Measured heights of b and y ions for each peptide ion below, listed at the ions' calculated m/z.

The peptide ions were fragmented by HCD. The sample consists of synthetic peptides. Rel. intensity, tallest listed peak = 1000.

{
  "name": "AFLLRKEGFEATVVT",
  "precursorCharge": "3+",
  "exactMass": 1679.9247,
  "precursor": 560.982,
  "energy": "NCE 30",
  "mz_values": [120.0655,219.1128,219.1339,332.1969,445.2809,531.8083,596.3297,601.3820,619.3297,631.8482,682.3721,729.4770,731.9062,781.4405,858.5196,915.5411,1062.6095,1191.6521,1262.6892,1363.7368],
  "intensity_values": [1000,280,210,210,30,30,90,70,30,190,390,30,360,70,50,30,30,40,30,10],
  "ann": ["y1+","b2+","y2+","b3+","b4+","b9++","b10++","b5+","y6+","b11++","b12++","b6+","b13++","b14++","b7+","b8+","b9+","b10+","b11+","b12+"]
}

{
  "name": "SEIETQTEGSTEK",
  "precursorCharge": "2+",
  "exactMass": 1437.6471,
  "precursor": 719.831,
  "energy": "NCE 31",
  "mz_values": [147.1128,217.0819,276.1554,330.1660,377.2031,459.2086,464.2351,490.7302,521.2566,560.2562,611.7935,650.2991,751.3469,789.3625,879.4054,980.4531,1109.4957,1222.5797],
  "intensity_values": [40,1000,30,280,70,110,60,40,240,40,40,170,410,10,210,670,520,180],
  "ann": ["y1+","b2+","y2+","b3+","y3+","b4+","y4+","y9++","y5+","b5+","y11++","y6+","y7+","b7+","y8+","y9+","y10+","y11+"]
}

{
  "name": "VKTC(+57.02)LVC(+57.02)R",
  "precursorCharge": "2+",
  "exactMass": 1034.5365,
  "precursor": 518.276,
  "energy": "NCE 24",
  "mz_values": [175.1190,228.1707,329.2183,335.1496,404.6938,434.2180,468.7413,489.2490,547.3021,602.3331,701.4014,707.3327,808.3804,861.4321,936.4753],
  "intensity_values": [20,310,50,40,30,60,310,20,60,20,20,180,1000,10,10],
  "ann": ["y1+","b2+","b3+","y2+","y6++","y3+","y7++","b4+","y4+","b5+","b6+","y5+","y6+","b7+","y7+"]
}

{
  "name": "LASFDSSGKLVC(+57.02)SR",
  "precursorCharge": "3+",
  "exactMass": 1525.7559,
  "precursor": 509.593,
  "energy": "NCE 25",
  "mz_values": [185.1284,272.1605,422.1816,497.2609,521.2501,554.7744,628.3086,634.3341,671.8246,707.3432,819.4506,906.4825],
  "intensity_values": [210,20,20,60,20,120,120,30,1000,420,10,10],
  "ann": ["b2+","b3+","y3+","y9++","y4+","y10++","y11++","y5+","y12++","y13++","y7+","y8+"]
}

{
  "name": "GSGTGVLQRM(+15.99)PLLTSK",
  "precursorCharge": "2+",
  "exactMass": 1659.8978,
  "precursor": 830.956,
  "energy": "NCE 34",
  "mz_values": [147.1128,234.1448,303.1299,335.1925,428.7354,448.2766,459.2198,502.2531,601.8499,607.3215,658.4134,856.4636,1003.4990,1089.6085,1213.6357,1326.7198],
  "intensity_values": [558,1000,128,744,81,314,105,93,81,81,221,337,209,81,128,186],
  "ann": ["y1+","y2+","b4+","y3+","b9++","y4+","b6+","b10++","y10++","b12++","y6+","b9+","b10+","y9+","b12+","b13+"]
}

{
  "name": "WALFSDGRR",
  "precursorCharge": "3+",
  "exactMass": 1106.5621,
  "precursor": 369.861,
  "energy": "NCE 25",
  "mz_values": [175.1190,194.6244,258.1237,295.6539,369.1881,371.2078,388.2415,425.7301,461.2487,590.3005,720.3351],
  "intensity_values": [60,300,50,30,240,20,30,470,1000,10,40],
  "ann": ["y1+","y3++","b2+","y5++","y6++","b3+","y3+","y7++","y8++","y5+","b6+"]
}

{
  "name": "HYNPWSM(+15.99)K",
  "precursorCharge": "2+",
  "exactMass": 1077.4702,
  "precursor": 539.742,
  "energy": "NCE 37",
  "mz_values": [147.1128,294.1482,301.1295,332.6598,349.6559,381.1802,415.1725,512.2252,567.2595,664.3123,698.3045,778.3552,785.3365,941.4186],
  "intensity_values": [315,207,1000,11,54,359,500,130,65,315,87,98,65,65],
  "ann": ["y1+","y2+","b2+","y5++","b5++","y3+","b3+","b4+","y4+","y5+","b5+","y6+","b6+","y7+"]
}

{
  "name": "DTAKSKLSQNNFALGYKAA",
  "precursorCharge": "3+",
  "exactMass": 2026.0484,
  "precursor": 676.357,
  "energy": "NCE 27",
  "mz_values": [161.0921,217.0819,289.1870,503.2460,509.2718,594.3044,622.3559,667.8386,693.3930,703.3572,759.8992,788.4099,806.4281,840.4614,869.9416,905.9941,954.5043],
  "intensity_values": [333,500,667,167,667,167,667,1000,833,500,333,833,500,500,833,333,333],
  "ann": ["y2+","b2+","y3+","b5+","y5+","b11++","y6+","b12++","y7+","b13++","b14++","b15++","y15++","y8+","b16++","y17++","y9+"]
}

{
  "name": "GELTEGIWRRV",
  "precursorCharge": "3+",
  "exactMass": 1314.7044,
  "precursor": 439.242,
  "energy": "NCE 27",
  "mz_values": [187.0713,393.7403,458.2616,508.7854,565.3275],
  "intensity_values": [150,110,130,590,1000],
  "ann": ["b2+","y6++","y7++","y8++","y9++"]
}

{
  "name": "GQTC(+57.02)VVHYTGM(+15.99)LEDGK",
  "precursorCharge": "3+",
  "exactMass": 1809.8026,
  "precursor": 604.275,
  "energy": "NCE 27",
  "mz_values": [147.1128,186.0873,204.1343,287.1350,319.1612,354.6653,383.1760,448.2038,515.2315,552.2505,561.2878,583.7610,633.2952,682.8294,708.3232,762.8447,765.3447,782.3614,813.3685,866.3924,1029.4557,1103.4939,1166.5146,1265.5830],
  "intensity_values": [30,500,290,100,110,10,30,60,50,40,60,200,160,160,30,380,150,120,1000,150,110,10,80,30],
  "ann": ["y1+","b2+","y2+","b3+","y3+","y6++","y7++","y4+","y9++","b10++","y5+","y10++","y11++","y12++","y6+","y13++","y7+","b7+","y14++","y8+","y9+","b10+","y10+","y11+"]
}